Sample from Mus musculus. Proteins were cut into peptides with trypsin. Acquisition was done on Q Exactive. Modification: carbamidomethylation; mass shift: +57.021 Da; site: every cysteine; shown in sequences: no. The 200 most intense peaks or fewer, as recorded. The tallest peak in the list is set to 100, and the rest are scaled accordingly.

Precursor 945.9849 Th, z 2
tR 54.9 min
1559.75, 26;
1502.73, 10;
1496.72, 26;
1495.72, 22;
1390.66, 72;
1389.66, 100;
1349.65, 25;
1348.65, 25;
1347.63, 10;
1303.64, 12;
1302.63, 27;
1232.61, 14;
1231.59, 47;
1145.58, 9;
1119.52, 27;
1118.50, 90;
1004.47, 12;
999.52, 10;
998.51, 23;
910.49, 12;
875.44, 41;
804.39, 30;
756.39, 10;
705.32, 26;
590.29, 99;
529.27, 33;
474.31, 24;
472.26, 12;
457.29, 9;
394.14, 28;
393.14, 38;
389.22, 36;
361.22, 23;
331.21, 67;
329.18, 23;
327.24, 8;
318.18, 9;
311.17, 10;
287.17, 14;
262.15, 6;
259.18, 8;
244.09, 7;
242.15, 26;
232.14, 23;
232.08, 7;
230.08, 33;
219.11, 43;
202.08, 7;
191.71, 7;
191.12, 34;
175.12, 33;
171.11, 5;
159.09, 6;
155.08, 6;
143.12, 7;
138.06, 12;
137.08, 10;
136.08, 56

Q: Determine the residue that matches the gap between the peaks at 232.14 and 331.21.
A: That is a gap of 99.07, so it matches valine (V) (residue mass 99.07).

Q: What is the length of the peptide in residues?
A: The peptide has 19 residues.

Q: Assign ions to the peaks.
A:
143.12 → LG-CO internal
171.11 → LG internal
175.12 → y1
191.12 → a2
219.11 → b2
232.14 → y2
242.15 → ALG internal
244.09 → NE internal
329.18 → GISA internal
331.21 → y3
361.22 → a4
389.22 → b4
590.29 → y6
705.32 → y7
804.39 → y8
1118.50 → y11
1231.59 → y12
1302.63 → y13
1303.64 → y13 isotope
1389.66 → y14
1390.66 → y14 isotope

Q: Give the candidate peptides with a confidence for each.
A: FALGISAINEAVDSGDVGR - almost certain

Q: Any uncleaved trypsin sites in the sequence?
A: Zero missed sites.